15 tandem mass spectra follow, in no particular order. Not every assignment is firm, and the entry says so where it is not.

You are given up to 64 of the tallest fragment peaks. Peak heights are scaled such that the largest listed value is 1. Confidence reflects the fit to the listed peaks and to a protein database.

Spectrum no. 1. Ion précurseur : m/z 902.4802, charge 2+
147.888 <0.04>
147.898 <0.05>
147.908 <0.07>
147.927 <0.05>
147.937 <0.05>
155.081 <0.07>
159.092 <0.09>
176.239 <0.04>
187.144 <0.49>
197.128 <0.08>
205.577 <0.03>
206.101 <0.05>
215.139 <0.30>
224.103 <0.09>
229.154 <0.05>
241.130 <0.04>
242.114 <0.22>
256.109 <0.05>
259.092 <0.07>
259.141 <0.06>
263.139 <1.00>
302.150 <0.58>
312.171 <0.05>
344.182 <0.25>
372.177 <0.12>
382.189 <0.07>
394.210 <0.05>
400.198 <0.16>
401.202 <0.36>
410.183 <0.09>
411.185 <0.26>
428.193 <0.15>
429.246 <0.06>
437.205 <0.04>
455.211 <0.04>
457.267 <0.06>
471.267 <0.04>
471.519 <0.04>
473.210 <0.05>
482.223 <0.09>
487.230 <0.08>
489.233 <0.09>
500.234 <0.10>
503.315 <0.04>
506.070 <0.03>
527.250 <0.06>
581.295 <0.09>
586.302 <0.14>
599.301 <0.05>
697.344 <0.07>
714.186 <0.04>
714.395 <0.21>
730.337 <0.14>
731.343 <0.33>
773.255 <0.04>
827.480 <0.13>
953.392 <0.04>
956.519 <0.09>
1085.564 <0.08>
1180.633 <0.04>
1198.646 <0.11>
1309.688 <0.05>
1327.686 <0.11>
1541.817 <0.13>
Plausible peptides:
1. TIEIEELKN(+0.98)GKWVPF - speculative
Annotation:
imm. W	159.092
a2	187.144
b2-H2O	197.128
b2	215.139
y2	263.139
b3	344.182
int. EIE	372.177
int. KN(+0.98)GK	429.246
b4	457.267
int. N(+0.98)GKW	487.230
b5	586.302
b6-H2O	697.344
b8	956.519
b13	1541.817

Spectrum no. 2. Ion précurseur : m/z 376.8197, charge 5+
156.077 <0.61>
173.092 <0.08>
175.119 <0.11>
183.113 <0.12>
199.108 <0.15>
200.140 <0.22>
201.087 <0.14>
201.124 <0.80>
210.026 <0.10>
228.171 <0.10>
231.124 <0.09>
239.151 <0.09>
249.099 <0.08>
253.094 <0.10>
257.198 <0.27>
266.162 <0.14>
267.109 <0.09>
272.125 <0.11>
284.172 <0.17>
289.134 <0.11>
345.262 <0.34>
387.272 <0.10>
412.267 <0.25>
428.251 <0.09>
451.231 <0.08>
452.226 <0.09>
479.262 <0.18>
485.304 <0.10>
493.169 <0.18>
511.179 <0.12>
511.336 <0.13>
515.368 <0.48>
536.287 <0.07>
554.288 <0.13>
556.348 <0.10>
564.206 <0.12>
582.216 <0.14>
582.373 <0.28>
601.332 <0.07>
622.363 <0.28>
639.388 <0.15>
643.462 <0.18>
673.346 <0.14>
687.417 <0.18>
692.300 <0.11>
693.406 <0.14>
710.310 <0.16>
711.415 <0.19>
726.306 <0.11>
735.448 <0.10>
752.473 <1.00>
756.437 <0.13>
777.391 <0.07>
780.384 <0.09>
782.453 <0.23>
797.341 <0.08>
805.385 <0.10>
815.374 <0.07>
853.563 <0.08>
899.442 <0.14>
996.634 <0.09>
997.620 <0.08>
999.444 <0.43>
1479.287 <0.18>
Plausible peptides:
1. AAKNTEKKNLAEAVKKH - good
Annotation:
y1	156.077
y2-H2O	266.162
y2	284.172
y3	412.267
y4	511.336
y5	582.373
y6-H2O	693.406
y6	711.415
y7	782.453

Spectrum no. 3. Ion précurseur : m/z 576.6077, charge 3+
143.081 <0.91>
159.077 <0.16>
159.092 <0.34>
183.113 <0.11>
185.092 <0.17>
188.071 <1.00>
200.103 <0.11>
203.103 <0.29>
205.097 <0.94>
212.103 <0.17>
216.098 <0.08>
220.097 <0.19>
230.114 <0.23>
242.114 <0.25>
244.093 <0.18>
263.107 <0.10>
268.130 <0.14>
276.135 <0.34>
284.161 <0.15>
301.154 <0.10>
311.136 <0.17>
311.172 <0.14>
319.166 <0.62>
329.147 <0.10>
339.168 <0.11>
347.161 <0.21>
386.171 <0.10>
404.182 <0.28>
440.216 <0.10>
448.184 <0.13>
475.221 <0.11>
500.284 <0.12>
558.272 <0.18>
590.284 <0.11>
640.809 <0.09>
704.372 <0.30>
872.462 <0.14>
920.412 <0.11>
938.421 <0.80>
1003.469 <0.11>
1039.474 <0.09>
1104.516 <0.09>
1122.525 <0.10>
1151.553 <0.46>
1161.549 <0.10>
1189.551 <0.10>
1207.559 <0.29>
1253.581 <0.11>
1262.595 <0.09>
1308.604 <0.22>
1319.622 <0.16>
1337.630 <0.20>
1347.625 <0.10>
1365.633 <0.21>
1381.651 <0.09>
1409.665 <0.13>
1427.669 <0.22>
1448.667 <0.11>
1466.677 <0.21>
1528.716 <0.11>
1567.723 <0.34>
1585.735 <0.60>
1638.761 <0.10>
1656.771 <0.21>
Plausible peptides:
1. HKNGYTSSQSVDQLY via the M+1 peak - speculative
2. LIWMRNGMKYDDW - speculative
Annotation, taking the likeliest candidate:
b7-NH3 2+	386.171
b9	1003.469
b11	1189.551
y12	1347.625
b14-NH3	1528.716

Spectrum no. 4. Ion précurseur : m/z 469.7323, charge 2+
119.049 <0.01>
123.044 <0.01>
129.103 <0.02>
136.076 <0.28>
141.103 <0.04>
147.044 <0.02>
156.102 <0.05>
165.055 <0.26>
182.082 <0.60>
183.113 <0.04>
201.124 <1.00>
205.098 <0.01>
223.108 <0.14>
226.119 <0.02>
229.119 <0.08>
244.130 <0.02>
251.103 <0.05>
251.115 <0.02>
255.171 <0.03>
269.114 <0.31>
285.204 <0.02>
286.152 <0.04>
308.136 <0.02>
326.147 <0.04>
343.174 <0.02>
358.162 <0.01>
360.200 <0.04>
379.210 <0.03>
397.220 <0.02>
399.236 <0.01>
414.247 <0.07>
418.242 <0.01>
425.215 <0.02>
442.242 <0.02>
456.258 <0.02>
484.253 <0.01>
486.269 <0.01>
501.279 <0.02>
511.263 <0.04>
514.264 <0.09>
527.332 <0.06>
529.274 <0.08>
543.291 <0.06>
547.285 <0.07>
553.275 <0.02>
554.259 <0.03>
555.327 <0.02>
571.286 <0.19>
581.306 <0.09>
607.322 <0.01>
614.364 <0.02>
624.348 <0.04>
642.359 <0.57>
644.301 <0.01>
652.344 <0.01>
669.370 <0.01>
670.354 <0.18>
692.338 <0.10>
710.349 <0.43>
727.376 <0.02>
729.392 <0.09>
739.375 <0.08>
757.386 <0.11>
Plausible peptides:
1. DIERGVSY - firm
Annotation:
imm. Y	136.076
y1	182.082
a2	201.124
int. GVS-H2O	226.119
b2	229.119
int. GVS	244.130
y2-H2O	251.103
y2	269.114
int. ER	286.152
int. ERG	343.174
b3	358.162
int. IER	399.236
int. ERGV	442.242
int. IERG	456.258
a4	486.269
b4	514.264
a5	543.291
b5-H2O	553.275
b5-NH3	554.259
b5	571.286
y5	581.306
a6	642.359
b6-H2O	652.344
b6	670.354
y6-H2O	692.338
y6	710.349
a7	729.392
b7-H2O	739.375
b7	757.386

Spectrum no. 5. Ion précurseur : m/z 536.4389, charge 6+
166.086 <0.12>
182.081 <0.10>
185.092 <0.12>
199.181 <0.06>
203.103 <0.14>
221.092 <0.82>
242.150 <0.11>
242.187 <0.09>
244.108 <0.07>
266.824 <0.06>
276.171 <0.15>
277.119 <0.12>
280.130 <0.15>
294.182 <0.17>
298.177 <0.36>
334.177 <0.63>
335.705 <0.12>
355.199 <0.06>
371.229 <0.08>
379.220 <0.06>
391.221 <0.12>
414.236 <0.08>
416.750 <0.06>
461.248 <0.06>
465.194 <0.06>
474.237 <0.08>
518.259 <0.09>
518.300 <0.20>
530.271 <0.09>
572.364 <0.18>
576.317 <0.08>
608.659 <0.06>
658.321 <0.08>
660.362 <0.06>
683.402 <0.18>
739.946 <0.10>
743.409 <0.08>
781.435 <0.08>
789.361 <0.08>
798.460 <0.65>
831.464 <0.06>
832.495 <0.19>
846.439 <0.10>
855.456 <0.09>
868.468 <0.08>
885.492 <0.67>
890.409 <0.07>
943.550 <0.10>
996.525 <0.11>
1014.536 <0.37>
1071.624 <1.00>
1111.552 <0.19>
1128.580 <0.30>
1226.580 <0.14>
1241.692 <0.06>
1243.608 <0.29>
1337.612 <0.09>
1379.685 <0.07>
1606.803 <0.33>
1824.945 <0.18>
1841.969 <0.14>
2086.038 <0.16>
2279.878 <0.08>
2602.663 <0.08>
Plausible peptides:
1. KSNGKIDKEIQKLEDDEDNESPEIRRQ - good
Annotation:
y6 3+	266.824
int. KEI	371.229
y6-NH3 2+	391.221
int. GKID	414.236
y4	572.364
b15 3+	576.317
y5-H2O	683.402
b7	743.409
y6-NH3	781.435
y6	798.460
b15-NH3 2+	855.456
y7-NH3	868.468
y7	885.492
y8-H2O	996.525
y8	1014.536
y9-NH3	1111.552
y9	1128.580
y10-NH3	1226.580
b11	1241.692
y10	1243.608
b16-NH3	1824.945
b16	1841.969
b18	2086.038

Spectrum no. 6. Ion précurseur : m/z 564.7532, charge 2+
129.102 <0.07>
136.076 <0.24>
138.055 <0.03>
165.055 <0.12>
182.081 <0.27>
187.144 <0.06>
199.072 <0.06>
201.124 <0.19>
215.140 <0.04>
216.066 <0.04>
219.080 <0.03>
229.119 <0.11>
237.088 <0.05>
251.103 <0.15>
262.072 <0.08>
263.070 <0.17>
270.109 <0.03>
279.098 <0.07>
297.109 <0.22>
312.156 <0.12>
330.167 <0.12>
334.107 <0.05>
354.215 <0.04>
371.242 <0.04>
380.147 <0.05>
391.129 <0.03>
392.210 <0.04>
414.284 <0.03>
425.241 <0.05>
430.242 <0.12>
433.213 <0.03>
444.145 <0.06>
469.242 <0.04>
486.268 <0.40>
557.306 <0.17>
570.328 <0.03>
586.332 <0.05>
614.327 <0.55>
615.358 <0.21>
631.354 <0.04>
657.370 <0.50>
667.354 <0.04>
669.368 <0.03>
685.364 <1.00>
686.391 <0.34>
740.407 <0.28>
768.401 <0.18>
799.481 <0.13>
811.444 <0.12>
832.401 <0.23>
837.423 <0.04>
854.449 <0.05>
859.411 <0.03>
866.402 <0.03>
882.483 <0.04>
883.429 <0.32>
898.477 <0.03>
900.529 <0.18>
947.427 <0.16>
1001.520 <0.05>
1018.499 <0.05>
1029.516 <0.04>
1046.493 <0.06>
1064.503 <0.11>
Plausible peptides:
1. RLTDAGAM(+15.99)DY - firm
Annotation:
imm. Y	136.076
y1	182.081
int. LT-CO	187.144
int. LT	215.140
int. AM(+15.99)	219.080
int. M(+15.99)D	263.070
y2-H2O	279.098
y2	297.109
int. LTD-H2O	312.156
int. LTD	330.167
int. AM(+15.99)D	334.107
b3-NH3	354.215
b3	371.242
y3-CH4SO	380.147
int. GAM(+15.99)D	391.129
y3	444.145
b4-NH3	469.242
b4	486.268
b5	557.306
a6	586.332
b6	614.327
a7	657.370
b7-H2O	667.354
b7	685.364
b8-CH4SO	768.401
b8	832.401
b9-CH4SO	883.429
b9	947.427

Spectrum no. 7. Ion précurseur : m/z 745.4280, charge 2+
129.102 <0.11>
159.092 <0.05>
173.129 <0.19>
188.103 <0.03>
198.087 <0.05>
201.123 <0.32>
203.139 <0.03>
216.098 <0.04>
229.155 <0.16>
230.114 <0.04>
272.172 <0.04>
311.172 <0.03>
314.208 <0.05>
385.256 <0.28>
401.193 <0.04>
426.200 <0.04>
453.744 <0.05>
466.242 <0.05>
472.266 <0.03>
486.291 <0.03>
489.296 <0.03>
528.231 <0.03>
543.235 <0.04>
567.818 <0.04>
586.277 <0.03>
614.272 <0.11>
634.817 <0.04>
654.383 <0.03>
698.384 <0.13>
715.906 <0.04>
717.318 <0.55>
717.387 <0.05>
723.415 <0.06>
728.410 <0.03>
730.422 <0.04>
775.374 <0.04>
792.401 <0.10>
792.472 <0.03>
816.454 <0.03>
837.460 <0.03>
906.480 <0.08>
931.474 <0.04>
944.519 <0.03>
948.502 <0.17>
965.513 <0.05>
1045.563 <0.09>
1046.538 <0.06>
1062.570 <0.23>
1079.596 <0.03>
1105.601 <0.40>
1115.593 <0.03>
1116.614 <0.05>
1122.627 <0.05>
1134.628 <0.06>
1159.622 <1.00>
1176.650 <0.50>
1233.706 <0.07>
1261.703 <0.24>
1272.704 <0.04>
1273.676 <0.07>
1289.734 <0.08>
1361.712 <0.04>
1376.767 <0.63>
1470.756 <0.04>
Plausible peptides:
1. SIIPPQRPTDRPL - firm
Annotation:
a2	173.129
b2	201.123
y2	229.155
b3	314.208
y3	385.256
y6	698.384
b7	792.472
y7-NH3	837.460
y8-NH3	965.513
y9-NH3	1062.570
y9	1079.596
b10	1105.601
y10-NH3	1159.622
y10	1176.650
a11	1233.706
b11	1261.703
y11-NH3	1272.704
y11	1289.734

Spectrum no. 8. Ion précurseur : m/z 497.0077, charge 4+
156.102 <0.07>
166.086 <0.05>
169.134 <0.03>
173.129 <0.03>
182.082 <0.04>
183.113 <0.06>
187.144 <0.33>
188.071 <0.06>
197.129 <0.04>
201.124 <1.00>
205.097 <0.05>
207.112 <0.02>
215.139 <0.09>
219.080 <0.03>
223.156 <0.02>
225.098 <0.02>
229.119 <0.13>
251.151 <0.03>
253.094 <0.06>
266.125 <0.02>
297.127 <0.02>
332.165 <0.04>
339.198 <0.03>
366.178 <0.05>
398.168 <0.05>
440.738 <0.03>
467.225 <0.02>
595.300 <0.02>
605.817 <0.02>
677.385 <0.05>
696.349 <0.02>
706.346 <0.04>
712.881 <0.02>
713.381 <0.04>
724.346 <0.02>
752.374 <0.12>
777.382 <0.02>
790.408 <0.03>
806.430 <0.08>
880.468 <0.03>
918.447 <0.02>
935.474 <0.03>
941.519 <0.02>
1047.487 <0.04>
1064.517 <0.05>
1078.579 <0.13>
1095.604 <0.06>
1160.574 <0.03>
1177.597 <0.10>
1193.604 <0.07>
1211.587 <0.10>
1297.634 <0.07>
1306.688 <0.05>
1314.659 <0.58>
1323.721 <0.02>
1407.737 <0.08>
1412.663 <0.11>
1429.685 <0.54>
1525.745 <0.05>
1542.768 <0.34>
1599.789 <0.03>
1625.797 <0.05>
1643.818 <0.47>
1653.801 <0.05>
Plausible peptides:
1. DIITIDHLEEERRKW(+31.99) - speculative
Annotation:
int. IT-CO	187.144
int. IT-H2O	197.129
a2	201.124
int. IT	215.139
int. HL-CO	223.156
int. DH-CO	225.098
b2	229.119
int. HL	251.151
int. DH	253.094
y4 2+	339.198
int. IDH	366.178
int. TIDH	467.225
y4	677.385
y10-H2O 2+	706.346
b7-H2O	790.408
y5	806.430
y6-NH3	918.447
y6	935.474
y7-NH3	1047.487
y7	1064.517
y8-NH3	1160.574
y8	1177.597
y9-NH3	1297.634
y9	1314.659
y10-NH3	1412.663
y10	1429.685
y11-NH3	1525.745
y11	1542.768
y12-H2O	1625.797
y12	1643.818

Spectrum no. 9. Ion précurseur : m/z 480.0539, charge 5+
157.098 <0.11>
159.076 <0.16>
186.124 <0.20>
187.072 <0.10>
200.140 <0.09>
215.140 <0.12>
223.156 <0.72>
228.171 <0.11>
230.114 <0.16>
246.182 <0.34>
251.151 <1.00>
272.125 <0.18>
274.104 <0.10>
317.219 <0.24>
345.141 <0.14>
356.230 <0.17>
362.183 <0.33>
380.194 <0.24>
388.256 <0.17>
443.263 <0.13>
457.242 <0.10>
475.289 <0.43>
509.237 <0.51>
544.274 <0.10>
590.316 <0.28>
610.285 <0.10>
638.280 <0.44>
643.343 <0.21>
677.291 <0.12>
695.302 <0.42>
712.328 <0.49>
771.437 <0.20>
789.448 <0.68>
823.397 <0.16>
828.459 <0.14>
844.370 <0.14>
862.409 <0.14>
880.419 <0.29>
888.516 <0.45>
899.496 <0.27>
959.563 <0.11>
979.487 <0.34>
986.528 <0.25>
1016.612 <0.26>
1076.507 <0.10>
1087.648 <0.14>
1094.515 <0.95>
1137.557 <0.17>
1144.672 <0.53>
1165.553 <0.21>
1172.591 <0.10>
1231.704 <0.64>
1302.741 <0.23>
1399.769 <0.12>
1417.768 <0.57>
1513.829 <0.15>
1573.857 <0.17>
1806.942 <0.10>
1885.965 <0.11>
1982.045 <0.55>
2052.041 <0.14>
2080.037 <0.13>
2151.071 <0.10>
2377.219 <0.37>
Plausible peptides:
1. HLEEEGKGVDASGAKVKADSAAVK - firm
Annotation:
int. GV	157.098
int. AS	159.076
int. GK	186.124
int. EG	187.072
int. AK	200.140
a2	223.156
y2-H2O	228.171
int. SAA	230.114
y2	246.182
b2	251.151
int. GVD	272.125
int. DAS	274.104
y3	317.219
int. ADSA	345.141
int. GAKV	356.230
b3-H2O	362.183
b3	380.194
y4	388.256
y5	475.289
b4	509.237
y6	590.316
a5	610.285
b5	638.280
y7-H2O	643.343
b6-H2O	677.291
b6	695.302
y8-H2O	771.437
y8	789.448
b7	823.397
b8-H2O	862.409
b8	880.419
y9	888.516
b9	979.487
y10	1016.612
b10-H2O	1076.507
y11	1087.648
b10	1094.515
a11	1137.557
y12	1144.672
b11	1165.553
y13	1231.704
y14	1302.741
y15-H2O	1399.769
y15	1417.768
y17	1573.857
b18	1806.942
a21	2052.041
b21	2080.037
b22	2151.071

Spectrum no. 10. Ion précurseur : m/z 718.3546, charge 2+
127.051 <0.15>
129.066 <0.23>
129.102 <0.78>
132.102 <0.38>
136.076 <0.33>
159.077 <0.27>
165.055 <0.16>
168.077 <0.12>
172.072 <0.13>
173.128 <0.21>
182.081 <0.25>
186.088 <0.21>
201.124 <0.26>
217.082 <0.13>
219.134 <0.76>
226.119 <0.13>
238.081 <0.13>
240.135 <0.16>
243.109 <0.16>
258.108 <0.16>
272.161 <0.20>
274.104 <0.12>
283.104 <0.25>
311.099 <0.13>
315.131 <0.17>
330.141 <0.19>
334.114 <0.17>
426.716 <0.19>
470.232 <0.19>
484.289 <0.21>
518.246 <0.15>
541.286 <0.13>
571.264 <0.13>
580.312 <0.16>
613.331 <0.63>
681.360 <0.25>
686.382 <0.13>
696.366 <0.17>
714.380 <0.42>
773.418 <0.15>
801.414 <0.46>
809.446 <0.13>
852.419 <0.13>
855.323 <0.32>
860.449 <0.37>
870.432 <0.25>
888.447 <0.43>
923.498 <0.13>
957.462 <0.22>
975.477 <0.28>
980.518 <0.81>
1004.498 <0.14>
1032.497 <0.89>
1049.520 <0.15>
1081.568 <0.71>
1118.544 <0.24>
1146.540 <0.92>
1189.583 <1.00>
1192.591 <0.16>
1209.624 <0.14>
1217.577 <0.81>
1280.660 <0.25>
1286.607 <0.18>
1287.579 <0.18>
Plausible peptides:
1. VRDLETSSSGNASL - firm
Annotation:
y1	132.102
int. AS	159.077
int. GN	172.072
int. NA	186.088
y2-H2O	201.124
y2	219.134
int. GNA	243.109
y3-H2O	272.161
int. SGNA	330.141
b4	484.289
b5	613.331
a6	686.382
b6-H2O	696.366
b6	714.380
a7	773.418
b7	801.414
a8	860.449
b8-H2O	870.432
b8	888.447
b9-H2O	957.462
b9	975.477
a10	1004.498
b10	1032.497
a11	1118.544
b11	1146.540
a12	1189.583
b12	1217.577
b13-H2O	1286.607
b13-NH3	1287.579

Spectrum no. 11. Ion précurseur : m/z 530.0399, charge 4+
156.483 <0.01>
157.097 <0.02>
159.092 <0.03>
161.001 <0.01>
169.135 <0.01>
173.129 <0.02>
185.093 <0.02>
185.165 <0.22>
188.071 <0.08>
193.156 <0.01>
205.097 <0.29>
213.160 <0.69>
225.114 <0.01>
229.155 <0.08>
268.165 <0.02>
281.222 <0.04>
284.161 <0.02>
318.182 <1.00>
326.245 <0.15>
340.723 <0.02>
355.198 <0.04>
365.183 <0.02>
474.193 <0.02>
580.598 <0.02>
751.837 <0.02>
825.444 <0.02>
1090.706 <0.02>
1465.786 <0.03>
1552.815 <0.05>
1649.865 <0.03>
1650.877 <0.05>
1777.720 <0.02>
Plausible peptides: no peptide assigned

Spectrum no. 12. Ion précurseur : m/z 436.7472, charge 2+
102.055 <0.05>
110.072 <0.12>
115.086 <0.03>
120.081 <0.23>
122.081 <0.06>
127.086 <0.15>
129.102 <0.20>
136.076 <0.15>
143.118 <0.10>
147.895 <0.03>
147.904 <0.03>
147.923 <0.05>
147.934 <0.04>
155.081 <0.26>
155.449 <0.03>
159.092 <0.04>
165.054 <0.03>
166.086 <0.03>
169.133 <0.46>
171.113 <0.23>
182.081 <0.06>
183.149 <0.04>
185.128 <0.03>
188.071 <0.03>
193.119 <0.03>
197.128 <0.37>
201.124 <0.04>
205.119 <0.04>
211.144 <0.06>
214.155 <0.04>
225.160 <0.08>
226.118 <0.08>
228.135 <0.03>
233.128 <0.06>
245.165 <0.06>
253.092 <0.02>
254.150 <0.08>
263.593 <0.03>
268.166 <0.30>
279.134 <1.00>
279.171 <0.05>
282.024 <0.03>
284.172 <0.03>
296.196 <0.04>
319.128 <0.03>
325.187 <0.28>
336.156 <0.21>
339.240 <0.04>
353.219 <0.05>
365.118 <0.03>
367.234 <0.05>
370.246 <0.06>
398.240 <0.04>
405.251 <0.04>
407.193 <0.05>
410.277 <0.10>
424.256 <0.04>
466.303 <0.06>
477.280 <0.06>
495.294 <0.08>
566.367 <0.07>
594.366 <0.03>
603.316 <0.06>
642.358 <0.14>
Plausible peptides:
1. LGVPVAGPY - firm
Annotation:
imm. Y	136.076
a2	143.118
b2	171.113
y1	182.081
int. AGP	226.118
int. VAG	228.135
int. GVP	254.150
int. PVA	268.166
y2	279.134
int. VPV	296.196
int. PVAG	325.187
y3	336.156
a4	339.240
int. GVPV	353.219
b4	367.234
y4	407.193
b5	466.303
a7	566.367
b7	594.366
y6	603.316

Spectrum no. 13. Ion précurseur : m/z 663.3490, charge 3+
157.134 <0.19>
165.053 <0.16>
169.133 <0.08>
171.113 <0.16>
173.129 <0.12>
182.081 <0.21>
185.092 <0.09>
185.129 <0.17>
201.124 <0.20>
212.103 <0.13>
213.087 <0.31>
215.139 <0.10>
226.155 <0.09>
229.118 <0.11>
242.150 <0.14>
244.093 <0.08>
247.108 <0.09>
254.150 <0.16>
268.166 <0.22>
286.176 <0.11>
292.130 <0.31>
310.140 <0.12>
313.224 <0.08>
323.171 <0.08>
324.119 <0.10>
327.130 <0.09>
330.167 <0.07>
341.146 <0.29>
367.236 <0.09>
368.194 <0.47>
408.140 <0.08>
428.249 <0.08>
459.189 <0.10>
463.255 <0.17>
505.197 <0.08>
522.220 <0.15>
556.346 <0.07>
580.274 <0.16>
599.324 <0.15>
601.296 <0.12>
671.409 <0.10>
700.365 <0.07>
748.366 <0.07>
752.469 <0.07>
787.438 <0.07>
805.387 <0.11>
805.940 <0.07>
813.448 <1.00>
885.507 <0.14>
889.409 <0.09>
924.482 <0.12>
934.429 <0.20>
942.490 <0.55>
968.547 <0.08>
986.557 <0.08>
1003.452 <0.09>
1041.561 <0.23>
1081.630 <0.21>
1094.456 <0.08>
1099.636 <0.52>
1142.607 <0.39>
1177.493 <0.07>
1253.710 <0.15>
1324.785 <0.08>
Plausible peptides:
1. KALDKTLDTLPGVNPDQY - firm
Annotation:
y1	182.081
int. PGV	254.150
int. LPG	268.166
y2-H2O	292.130
y2	310.140
b3	313.224
int. NPD	327.130
int. TLD	330.167
int. PDQ	341.146
int. LPGV	367.236
int. PGVN	368.194
y3-NH3	408.140
b4	428.249
y4-NH3	505.197
y4	522.220
b5	556.346
int. PGVNPD	580.274
b7-H2O	752.469
b8	885.507
y8	889.409
b9-H2O	968.547
b9	986.557
b10-H2O	1081.630
b10	1099.636
b12	1253.710

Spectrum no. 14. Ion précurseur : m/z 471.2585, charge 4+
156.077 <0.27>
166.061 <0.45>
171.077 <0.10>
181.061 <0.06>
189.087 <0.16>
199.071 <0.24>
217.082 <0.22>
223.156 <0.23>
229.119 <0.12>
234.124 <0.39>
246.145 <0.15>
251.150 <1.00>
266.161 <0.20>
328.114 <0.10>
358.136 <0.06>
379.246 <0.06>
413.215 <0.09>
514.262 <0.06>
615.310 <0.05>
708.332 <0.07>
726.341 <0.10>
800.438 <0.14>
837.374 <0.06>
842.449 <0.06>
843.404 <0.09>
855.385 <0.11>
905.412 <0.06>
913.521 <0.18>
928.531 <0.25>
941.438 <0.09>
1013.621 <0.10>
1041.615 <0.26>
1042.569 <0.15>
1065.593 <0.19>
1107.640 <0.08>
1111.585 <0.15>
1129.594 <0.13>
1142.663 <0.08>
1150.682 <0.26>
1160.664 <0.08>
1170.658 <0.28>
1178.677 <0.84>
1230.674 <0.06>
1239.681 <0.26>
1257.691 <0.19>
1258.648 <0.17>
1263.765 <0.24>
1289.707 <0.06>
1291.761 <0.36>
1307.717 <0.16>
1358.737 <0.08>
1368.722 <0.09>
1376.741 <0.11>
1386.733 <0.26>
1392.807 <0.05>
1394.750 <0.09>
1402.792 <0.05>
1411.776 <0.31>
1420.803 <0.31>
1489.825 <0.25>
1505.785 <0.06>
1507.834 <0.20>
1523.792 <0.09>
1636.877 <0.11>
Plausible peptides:
1. IHKGTGKRASAALESELN - good
Annotation:
a2	223.156
y2-NH3	229.119
y2	246.145
b2	251.150
b3	379.246
b11	1107.640
a12	1150.682
b12-H2O	1160.664
b12	1178.677
a13	1263.765
b13	1291.761
a14	1392.807
b14-H2O	1402.792
b14	1420.803
b15-H2O	1489.825
b15	1507.834
b16	1636.877

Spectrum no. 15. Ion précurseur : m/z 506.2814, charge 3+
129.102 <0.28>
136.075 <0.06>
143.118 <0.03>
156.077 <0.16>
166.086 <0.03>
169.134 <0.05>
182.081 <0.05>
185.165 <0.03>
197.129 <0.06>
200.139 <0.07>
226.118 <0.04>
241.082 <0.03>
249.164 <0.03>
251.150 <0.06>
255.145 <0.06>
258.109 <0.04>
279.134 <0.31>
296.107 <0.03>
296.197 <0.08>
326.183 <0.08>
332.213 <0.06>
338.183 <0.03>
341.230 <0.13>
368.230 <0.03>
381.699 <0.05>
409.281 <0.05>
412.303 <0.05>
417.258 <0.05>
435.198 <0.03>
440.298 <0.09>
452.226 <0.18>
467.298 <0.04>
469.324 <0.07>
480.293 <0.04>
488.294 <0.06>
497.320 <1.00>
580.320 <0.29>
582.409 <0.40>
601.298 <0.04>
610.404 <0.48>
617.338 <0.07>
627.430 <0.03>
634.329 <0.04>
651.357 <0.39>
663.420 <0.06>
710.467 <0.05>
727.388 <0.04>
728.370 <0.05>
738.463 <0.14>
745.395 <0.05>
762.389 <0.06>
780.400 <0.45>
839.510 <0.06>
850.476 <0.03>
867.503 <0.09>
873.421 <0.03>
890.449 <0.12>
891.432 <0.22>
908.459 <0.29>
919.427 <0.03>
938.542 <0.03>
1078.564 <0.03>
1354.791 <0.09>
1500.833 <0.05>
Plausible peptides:
1. LHKM(+15.99)QEAPVVIVH - good
Annotation:
y1	156.077
b2	251.150
y2	255.145
y6 2+	332.213
y3	368.230
y4	467.298
y6	663.420

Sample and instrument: Source species: Caenorhabditis elegans. Peptides were generated by digestion with chymotrypsin.